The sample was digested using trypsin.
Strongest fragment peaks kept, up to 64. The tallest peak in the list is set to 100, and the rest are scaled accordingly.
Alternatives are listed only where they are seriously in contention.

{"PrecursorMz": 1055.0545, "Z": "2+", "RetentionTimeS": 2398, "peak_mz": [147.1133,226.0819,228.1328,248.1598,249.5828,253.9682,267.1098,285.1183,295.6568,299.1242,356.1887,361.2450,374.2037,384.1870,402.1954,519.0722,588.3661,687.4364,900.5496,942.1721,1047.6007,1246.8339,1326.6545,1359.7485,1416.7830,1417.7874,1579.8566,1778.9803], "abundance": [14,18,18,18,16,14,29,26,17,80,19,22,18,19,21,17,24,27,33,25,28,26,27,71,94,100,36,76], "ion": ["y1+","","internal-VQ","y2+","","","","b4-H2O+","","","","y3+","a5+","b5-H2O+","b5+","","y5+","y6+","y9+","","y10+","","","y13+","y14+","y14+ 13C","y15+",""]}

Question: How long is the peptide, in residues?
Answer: 21 amino acid residues.

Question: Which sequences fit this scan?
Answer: GGTSVQYGPNTFGGVVNIITK
Confidence in the match: 99%

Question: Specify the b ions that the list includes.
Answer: b5.

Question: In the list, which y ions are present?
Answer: y1, y2, y3, y5, y6, y9, y10, y13, y14 and y15.